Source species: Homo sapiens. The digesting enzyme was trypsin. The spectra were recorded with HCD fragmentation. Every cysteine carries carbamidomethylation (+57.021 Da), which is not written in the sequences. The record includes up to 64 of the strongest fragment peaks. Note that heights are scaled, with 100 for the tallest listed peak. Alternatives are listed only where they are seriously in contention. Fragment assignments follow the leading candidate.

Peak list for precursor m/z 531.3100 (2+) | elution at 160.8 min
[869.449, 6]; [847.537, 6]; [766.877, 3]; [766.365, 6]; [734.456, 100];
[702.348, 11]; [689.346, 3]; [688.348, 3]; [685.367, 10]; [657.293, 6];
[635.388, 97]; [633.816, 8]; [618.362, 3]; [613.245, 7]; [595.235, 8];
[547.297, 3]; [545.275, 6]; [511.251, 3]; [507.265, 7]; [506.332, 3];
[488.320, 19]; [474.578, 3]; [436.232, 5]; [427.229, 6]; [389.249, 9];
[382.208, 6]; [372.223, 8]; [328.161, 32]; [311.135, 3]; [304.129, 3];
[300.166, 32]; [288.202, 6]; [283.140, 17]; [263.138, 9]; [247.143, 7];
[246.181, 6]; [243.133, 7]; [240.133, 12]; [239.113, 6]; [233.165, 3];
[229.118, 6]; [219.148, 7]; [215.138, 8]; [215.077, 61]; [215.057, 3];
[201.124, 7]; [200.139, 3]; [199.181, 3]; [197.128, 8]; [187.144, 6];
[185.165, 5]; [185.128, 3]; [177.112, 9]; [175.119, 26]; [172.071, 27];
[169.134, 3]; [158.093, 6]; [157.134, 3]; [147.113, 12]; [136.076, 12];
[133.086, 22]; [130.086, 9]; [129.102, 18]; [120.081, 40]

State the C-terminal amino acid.
Residue: arginine (R).

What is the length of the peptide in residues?
The peptide has 9 residues.

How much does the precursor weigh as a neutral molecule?
1060.605 Da. Working: subtract the proton mass 1.00728 from the m/z, then multiply by 2.

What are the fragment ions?
ion	m/z
y1 +R	175.119
y2 +L	288.202
y3 +T	389.249
y4 +V	488.320
y5 +F	635.388
y6 +V	734.456
y7 +I	847.537
b2 +[+43.0058]-GN	215.077
b3 +I	328.161
b4 +V	427.229
y1-NH3	158.093
y3-NH3	372.223
y5-NH3	618.362
b3-NH3	311.135
a3	300.166
int. TL-CO	187.144
int. TL-H2O	197.128
int. VT	201.124
int. TL	215.138
int. VF-CO	219.148
int. VF	247.143
F immonium	120.081

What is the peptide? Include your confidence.
[+43.0058]-GNIVFVTLR
Chance of being right: 90%

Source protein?
WD repeat-containing protein 3 (WDR3, Q9UNX4), residues 24 to 32.

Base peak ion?
Identity of m/z 734.456: y6 - the last 6 residues (VFVTLR), charge 1+.

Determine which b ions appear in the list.
b2, b3 and b4.

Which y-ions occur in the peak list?
y1, y2, y3, y4, y5, y6 and y7.